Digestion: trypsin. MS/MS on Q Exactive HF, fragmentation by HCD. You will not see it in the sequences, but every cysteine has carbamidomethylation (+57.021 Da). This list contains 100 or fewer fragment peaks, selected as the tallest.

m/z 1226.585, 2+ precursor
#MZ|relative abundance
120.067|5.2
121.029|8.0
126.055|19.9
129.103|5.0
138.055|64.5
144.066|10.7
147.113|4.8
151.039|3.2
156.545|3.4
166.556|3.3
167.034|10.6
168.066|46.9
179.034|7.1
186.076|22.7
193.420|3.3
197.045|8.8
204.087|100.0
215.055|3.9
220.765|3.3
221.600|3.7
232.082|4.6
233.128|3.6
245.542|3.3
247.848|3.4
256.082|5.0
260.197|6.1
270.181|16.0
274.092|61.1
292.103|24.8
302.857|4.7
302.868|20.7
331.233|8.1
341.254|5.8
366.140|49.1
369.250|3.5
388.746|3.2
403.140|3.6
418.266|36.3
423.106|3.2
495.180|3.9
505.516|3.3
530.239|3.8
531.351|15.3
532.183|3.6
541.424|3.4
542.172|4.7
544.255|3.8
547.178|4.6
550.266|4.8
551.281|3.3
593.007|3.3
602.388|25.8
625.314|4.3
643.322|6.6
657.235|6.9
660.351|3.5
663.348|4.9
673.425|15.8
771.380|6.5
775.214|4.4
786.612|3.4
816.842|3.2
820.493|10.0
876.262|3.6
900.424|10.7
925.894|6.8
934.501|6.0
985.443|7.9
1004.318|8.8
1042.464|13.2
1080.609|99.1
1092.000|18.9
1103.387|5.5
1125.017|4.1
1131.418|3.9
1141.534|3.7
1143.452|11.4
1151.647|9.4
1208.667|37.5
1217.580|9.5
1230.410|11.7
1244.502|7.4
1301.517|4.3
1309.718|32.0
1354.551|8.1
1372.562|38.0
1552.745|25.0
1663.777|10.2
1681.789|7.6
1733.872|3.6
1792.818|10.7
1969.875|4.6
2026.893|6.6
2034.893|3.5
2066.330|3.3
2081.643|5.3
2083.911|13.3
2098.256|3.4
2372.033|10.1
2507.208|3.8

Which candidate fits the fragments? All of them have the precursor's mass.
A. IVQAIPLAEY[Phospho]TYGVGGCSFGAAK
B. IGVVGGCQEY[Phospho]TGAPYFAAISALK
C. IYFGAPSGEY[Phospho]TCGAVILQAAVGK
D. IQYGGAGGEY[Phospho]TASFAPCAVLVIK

B fits best.

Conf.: 0.99
Fragment matches: 147.113 y1, 260.197 y2, 331.233 y3, 418.266 y4, 531.351 y5, 602.388 y6, 673.425 y7, 820.493 y8, 1080.609 y10, 1151.647 y11, 1208.667 y12, 1309.718 y13, 1552.745 y14, 1681.789 y15, 1969.875 y17, 985.443 y17^2, 2026.893 y18, 2083.911 y19, 1042.464 y19^2, 1092.000 y20^2, 1141.534 y21^2, 270.181 b3, 369.250 b4, 643.322 b7, 771.380 b8, 900.424 b9, 1143.452 b10, 1244.502 b11, 1301.517 b12, 1372.562 b13, 2034.893 b19, 129.103 y1-H2O, 1663.777 y15-H2O, 1792.818 y16-NH3, 625.314 b7-H2O, 1354.551 b13-H2O, 341.254 a4, 1217.580 precursor-H2O^2, 403.140 GGCQ internal, 550.266 PYFAA internal, 663.348 PYFAAI internal